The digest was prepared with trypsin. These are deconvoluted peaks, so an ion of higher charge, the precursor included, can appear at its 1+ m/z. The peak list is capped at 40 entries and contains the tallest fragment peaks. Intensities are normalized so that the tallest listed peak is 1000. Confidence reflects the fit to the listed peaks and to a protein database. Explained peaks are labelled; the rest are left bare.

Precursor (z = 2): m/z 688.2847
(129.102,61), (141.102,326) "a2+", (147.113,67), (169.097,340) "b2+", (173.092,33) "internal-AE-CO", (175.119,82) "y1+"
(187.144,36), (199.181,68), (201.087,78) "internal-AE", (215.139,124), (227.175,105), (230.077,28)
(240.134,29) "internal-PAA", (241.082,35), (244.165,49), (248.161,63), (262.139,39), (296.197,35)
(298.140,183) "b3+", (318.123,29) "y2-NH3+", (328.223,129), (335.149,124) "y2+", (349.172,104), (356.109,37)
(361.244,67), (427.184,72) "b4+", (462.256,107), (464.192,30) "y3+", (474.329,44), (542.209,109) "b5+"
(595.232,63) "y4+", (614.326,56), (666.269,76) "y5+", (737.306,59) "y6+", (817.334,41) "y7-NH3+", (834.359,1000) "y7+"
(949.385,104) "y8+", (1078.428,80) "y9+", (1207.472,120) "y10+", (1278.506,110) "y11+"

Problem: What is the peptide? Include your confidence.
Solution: PAEEDPAAMEC[Carbamidomethyl]R (confidence 0.99)

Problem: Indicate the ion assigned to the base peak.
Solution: The peak at m/z 834.359 comes from y7+, that is, the last 7 residues (PAAMECR), charge 1+.

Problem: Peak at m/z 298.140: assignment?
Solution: At m/z 298.140 the ion is b3+, which denotes the first 3 residues (PAE), charge 1+.

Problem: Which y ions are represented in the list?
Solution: y1, y2, y3, y4, y5, y6, y7, y8, y9, y10 and y11.

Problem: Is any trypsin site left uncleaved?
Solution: There are none.